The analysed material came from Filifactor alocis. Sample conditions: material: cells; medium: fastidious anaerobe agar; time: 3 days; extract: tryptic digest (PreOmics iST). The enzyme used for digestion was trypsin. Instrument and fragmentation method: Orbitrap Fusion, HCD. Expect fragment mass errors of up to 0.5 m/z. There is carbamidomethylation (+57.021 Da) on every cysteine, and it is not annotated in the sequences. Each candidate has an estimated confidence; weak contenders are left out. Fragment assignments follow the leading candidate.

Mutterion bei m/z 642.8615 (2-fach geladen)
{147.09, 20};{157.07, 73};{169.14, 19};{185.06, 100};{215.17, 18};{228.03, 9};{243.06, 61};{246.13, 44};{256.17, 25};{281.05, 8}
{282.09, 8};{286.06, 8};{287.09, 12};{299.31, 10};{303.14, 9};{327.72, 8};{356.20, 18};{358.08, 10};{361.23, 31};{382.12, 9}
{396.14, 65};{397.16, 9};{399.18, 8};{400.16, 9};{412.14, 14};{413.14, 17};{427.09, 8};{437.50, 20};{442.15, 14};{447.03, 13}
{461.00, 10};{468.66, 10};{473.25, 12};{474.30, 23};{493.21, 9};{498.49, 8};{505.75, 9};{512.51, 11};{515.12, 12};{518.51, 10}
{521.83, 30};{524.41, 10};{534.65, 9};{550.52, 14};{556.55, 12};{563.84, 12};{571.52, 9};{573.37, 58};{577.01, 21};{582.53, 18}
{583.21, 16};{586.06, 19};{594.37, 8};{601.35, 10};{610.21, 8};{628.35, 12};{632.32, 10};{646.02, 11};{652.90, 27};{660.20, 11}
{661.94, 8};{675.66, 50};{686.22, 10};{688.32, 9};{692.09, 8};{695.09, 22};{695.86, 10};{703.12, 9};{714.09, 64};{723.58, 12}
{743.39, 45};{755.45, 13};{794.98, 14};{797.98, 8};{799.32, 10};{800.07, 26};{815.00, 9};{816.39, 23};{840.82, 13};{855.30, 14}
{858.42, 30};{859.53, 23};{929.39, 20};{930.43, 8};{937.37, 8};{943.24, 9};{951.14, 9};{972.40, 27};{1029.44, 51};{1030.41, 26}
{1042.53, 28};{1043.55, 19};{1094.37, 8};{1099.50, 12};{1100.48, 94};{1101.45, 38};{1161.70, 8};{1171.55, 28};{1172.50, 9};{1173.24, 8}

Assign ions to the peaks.
y1 147.09 | a2 157.07 | b2 185.06 | a3 or y2-H2O 228.03 | y2 246.13 | b3 256.17 | y3 361.23 | a5 399.18 | b5 427.09 | y4 474.30 | y5 573.37 | y6 686.22 | y7 743.39 | y8 858.42 | y9 972.40 | y10 1029.44 | y10 iso1 1030.41 | y11 1100.48 | y11 iso1 1101.45 | y12 1171.55 | y12 iso1 1172.50

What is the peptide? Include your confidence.
LAAGNDGIVLDVK, 99%

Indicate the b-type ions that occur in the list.
b2, b3 and b5.

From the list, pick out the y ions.
y1, y2, y3, y4, y5, y6, y7, y8, y9, y10, y11 and y12.

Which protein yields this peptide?
Pyrimidine-nucleoside phosphorylase (pyn, D6GQN5), residues 191 to 203.